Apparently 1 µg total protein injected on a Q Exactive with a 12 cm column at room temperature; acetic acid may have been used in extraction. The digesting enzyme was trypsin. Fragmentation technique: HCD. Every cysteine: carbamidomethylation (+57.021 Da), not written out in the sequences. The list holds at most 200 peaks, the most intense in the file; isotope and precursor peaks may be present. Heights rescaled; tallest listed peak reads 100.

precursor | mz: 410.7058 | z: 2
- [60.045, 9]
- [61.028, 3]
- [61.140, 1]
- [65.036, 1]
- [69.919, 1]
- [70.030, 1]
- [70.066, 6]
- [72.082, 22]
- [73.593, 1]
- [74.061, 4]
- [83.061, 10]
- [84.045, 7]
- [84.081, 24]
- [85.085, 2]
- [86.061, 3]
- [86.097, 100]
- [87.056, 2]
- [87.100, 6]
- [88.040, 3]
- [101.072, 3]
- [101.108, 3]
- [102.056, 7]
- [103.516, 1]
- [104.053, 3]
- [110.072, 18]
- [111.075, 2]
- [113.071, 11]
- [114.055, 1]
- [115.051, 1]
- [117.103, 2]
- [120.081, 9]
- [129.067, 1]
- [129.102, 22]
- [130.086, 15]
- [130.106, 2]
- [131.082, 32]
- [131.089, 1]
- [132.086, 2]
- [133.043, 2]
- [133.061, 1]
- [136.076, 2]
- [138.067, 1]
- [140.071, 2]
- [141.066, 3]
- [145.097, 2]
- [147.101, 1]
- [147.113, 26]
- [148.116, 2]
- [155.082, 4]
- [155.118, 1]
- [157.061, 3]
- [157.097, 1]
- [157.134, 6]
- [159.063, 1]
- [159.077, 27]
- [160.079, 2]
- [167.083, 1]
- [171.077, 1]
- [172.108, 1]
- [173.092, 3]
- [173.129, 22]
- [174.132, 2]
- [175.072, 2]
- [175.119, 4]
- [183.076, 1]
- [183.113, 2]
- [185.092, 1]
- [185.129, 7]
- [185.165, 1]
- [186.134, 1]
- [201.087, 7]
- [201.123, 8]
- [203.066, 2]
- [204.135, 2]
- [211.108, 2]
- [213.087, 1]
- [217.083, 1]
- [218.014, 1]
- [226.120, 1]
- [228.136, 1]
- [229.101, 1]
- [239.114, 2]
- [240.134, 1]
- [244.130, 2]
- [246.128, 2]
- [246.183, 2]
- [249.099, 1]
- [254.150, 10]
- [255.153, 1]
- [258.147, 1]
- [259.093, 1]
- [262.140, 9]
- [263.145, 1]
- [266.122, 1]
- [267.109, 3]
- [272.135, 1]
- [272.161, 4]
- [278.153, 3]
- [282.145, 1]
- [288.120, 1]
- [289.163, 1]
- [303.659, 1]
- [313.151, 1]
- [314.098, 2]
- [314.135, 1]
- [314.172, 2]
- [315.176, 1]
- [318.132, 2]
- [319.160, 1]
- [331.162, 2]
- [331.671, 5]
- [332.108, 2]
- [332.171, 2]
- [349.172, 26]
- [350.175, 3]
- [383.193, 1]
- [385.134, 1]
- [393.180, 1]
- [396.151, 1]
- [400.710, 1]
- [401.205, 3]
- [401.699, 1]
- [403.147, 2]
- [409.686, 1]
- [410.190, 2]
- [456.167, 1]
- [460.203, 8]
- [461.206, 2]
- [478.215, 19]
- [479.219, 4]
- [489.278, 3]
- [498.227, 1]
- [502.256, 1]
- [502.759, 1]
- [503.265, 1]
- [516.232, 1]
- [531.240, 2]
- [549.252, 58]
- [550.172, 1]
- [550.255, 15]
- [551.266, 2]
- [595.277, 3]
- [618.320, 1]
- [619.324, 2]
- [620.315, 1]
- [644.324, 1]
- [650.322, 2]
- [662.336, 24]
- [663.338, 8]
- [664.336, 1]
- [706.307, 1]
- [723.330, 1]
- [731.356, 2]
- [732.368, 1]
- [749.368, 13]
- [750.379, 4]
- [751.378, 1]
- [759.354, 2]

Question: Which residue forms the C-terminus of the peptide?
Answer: K, lysine.

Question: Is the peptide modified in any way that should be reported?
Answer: No, none to report.

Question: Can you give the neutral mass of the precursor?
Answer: In daltons, 819.397, from (m/z − 1.00728) × 2.

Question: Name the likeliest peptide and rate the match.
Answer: ASLAESDK (99%)

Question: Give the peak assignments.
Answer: 147.113 (y1), 262.140 (y2), 349.172 (y3), 478.215 (y4), 549.252 (y5), 662.336 (y6), 331.671 (y6++), 749.368 (y7), 159.077 (b2), 272.161 (b3), 129.102 (y1-H2O), 130.086 (y1-NH3), 244.130 (y2-H2O), 331.162 (y3-H2O), 460.203 (y4-H2O), 531.240 (y5-H2O), 266.122 (y5-H2O++), 644.324 (y6-H2O), 731.356 (y7-H2O), 141.066 (b2-H2O), 254.150 (b3-H2O), 131.082 (a2), 401.699 (prec-H2O++), 157.134 (int(LA-CO)), 173.092 (int(AE-CO)), 173.129 (int(SL-CO)), 175.072 (int(SD-CO)), 183.076 (int(AE-H2O)), 183.113 (int(SL-H2O)), 185.129 (int(LA)), 201.087 (int(AE)), 201.123 (int(SL)), 203.066 (int(SD)), 217.083 (int(ES)), 288.120 (int(AES)), 314.098 (int(ESD-H2O)), 314.172 (int(LAE)), 332.108 (int(ESD)), 401.205 (int(SLAE)), 403.147 (int(AESD)), 60.045 (imm(S)), 84.045 (imm(E-H2O)), 84.081 (imm(K-NH3)), 86.097 (imm(L/I)), 88.040 (imm(D)), 101.108 (imm(K)), 102.056 (imm(E)), 85.085 (imm(K-NH3) M+1), 87.100 (imm(L/I) M+1), 130.106 (y1-H2O M+1), 131.089 (y1-NH3 M+1), 132.086 (a2 M+1), 148.116 (y1 M+1), 160.079 (b2 M+1), 174.132 (int(SL-CO) M+1), 186.134 (int(LA) M+1), 255.153 (b3-H2O M+1), 263.145 (y2 M+1), 315.176 (int(LAE) M+1), 332.171 (y6++ M+1), 350.175 (y3 M+1), 461.206 (y4-H2O M+1), 479.219 (y4 M+1), 550.255 (y5 M+1), 663.338 (y6 M+1), 664.336 (y6 M+2)